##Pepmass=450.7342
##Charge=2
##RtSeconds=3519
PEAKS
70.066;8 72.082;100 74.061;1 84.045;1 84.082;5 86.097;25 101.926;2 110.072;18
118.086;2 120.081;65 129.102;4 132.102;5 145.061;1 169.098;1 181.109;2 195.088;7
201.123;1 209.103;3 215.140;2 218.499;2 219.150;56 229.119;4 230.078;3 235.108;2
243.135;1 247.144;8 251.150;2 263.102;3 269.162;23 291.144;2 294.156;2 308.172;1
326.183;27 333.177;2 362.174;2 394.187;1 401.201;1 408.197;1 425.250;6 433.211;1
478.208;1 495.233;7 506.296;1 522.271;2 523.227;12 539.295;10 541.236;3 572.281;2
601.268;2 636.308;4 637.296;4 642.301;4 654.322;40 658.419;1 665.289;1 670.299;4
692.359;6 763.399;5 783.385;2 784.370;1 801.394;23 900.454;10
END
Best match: VFDNVGHL
Confidence: firm, 99%
Chemical formula: C41H61N11O12; Calculated monoisotopic mass: 899.4501 Da; Intensity explained: 82%; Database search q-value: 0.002
Labelled peaks: immonium V 72.082, immonium L/I 86.097, immonium H 110.072, immonium F 120.081, y1 132.102, internal GH 195.088, a2 219.150, internal DN 230.078, internal FD-CO 235.108, b2 247.144, y2-H2O 251.150, internal FD 263.102, y2 269.162, internal VGH 294.156, y3-H2O 308.172, y3 326.183, b3 362.174, y7^2 401.201, internal NVGH 408.197, y4 425.250, y5-NH3 522.271, y5 539.295, y6-H2O 636.308, y6-NH3 637.296, y6 654.322, y7-H2O 783.385, y7-NH3 784.370, y7 801.394, parent 900.454

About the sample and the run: The biological material was derived from Homo sapiens. Recorded for this sample: extract: MHC class I immunoprecipitated peptides. Sample preparation did not include digestion with a protease. Instrument: orbitrap.